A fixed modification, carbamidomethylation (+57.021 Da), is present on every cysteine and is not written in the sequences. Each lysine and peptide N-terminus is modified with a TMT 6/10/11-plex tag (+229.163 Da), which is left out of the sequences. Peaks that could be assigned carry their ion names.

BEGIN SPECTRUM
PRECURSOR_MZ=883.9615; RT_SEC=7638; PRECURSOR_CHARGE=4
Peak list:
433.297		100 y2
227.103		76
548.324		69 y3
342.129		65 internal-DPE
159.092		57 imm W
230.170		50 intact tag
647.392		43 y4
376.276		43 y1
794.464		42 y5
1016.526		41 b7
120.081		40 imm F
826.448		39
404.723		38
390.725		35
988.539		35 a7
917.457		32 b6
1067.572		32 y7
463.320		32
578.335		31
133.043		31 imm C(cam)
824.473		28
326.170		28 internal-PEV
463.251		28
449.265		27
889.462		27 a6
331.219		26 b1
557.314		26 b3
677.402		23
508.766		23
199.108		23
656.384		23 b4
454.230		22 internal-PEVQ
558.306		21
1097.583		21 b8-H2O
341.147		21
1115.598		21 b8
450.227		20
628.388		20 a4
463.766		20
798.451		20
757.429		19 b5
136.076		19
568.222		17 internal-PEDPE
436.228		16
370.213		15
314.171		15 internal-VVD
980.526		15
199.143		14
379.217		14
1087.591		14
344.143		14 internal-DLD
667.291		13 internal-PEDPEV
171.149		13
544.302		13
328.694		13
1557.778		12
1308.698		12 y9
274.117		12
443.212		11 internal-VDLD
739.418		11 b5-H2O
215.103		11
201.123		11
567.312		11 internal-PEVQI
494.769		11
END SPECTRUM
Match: TPEVTCVVVDLDPEDPEVQISWFVDGK picked at isotope +1
How sure: fairly confident
Elemental formula: C153[13C]8H249N33[15N]2O51S
Order not shown by the fragments: P2-E3, V9-V18, Q19-I20, S21-W22

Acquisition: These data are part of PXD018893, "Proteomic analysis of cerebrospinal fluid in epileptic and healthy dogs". Taxon: Canis lupus familiaris. Sample conditions: material: cerebrospinal fluid. Digestion of the proteins employed trypsin. Data were collected on Q Exactive Plus.